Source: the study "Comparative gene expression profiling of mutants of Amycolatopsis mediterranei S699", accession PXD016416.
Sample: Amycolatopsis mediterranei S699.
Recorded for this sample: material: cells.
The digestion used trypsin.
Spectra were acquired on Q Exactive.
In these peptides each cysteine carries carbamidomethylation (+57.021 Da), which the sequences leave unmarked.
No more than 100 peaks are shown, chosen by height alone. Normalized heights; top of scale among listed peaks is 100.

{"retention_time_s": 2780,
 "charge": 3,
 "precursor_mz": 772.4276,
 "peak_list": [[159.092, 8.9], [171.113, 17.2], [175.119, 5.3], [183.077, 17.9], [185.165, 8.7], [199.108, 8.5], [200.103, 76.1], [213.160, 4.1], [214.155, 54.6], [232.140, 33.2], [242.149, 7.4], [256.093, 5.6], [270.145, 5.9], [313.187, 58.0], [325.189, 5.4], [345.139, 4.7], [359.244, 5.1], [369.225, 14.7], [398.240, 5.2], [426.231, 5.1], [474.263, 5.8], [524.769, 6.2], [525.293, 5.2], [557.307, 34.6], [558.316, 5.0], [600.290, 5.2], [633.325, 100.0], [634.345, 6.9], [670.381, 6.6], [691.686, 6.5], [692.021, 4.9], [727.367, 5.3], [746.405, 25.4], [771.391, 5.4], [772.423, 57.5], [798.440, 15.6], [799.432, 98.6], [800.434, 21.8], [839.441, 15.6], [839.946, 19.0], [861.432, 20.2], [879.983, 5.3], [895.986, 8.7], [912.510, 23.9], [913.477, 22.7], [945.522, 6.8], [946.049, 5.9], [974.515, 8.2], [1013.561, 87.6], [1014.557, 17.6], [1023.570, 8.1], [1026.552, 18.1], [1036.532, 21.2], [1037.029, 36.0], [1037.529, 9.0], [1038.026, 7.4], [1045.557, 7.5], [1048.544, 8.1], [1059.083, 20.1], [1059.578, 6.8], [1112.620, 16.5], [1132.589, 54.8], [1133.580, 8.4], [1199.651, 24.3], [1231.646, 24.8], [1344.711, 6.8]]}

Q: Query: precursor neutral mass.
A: Computed: 2314.261 Da. Method: (m/z − 1.00728) × 3.

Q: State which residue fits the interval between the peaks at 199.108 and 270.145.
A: The residue matching the gap of 71.037 is alanine (A), residue mass 71.037.

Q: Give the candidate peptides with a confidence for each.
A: TPAGVVLHTGDIKLDQLPLDGR
Estimated confidence: 99%

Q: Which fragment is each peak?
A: a2 at 171.113, y1 at 175.119, b2 at 199.108, y2 at 232.140, a3 at 242.149, b3 at 270.145, a5 at 398.240, b5 at 426.231, b11 2+ at 524.769, b6 at 525.293, y5 at 557.307, y6 at 670.381, parent 3+ at 772.423, y7 at 798.440, y15 2+ at 839.441, y15 2+ iso1 at 839.946, b17 2+ at 879.983, y16 2+ at 895.986, y8 at 913.477, y17 2+ at 945.522, y19 2+ at 1023.570, y9 at 1026.552, b11 at 1048.544, y20 2+ at 1059.083, y20 2+ iso1 at 1059.578
Probable second peptide in the scan: AQLVSALDLPPYEK, charge 2, m/z 772.43; its peaks: b2 at 200.103, b3 at 313.187, y5 at 633.325, y6 at 746.405, y7 at 861.432, y8 at 974.515, y9 at 1045.557, y10 at 1132.589, y11 at 1231.646